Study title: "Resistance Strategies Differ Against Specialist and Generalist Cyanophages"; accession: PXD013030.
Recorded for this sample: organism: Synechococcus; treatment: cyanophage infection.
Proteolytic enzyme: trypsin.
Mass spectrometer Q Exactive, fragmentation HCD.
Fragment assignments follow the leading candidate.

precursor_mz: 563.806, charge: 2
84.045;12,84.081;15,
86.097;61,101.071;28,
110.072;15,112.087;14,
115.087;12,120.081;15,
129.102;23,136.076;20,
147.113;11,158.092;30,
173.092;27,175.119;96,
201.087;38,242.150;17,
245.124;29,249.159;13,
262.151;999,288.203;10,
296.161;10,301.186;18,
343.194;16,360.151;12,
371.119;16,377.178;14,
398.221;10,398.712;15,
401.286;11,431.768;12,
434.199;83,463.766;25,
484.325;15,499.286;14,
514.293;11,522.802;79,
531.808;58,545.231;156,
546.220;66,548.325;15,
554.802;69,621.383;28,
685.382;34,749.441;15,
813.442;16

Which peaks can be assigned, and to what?
84.045: immonium E-H2O, 86.097: immonium L/I, 101.071: immonium Q, 110.072: immonium H, 112.087: immonium R-NH3, 158.092: y1-NH3+, 173.092: a2+, 175.119: y1+, 201.087: b2+, 288.203: y2+, 296.161: b3-H2O+, 343.194: y5++, 398.712: y6-NH3++, 401.286: y3+, 431.768: y7-CH4SO++, 463.766: y7++, 484.325: y4-CH4SO+, 499.286: y8++, 531.808: precursor-CH4SO++, 548.325: y4+, 554.802: precursor-H2O++, 621.383: y5-CH4SO+, 685.382: y5+, 749.441: y6-CH4SO+, 813.442: y6+

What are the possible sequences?
1) EALQHM[Oxidation]IIR, high

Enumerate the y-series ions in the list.
y1, y2, y3, y4, y5, y6, y7 and y8.

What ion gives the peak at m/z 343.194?
Peak m/z 343.194 -> y5++: the last 5 residues (HMIIR), charge 2+.

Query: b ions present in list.
b2.